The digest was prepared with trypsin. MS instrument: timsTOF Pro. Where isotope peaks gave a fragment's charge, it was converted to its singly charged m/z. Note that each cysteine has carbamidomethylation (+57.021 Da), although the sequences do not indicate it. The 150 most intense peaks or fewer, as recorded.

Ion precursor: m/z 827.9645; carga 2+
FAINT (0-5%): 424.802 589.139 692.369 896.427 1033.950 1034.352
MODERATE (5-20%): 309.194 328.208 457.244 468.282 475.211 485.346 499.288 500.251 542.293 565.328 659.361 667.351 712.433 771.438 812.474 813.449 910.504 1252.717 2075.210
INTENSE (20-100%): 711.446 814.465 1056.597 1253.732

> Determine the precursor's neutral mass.
1653.914 Da, obtained as 2 × (m/z − 1.00728).

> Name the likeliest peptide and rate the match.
{"LSAMPVPFTPELKPK": "near certain"}

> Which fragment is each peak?
468.282 = int PELK, 485.346 = y4, 500.251 = b5, 542.293 = int PVPFT, 565.328 = int PELKP, 711.446 = y6, 771.438 = y14++, 812.474 = y7, 1056.597 = y9, 1252.717 = y11

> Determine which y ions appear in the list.
y4, y6, y7, y9, y11 and y14.

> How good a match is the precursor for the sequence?
By calculation the m/z is 827.9655, which means an error of -1.2 ppm.

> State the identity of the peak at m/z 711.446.
The signal at m/z 711.446 corresponds to y6, namely the last 6 residues (PELKPK), charge 1+.

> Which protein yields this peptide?
High mobility group nucleosome-binding domain-containing protein 5 (Hmgn5, Q9JL35), residues 21 to 35.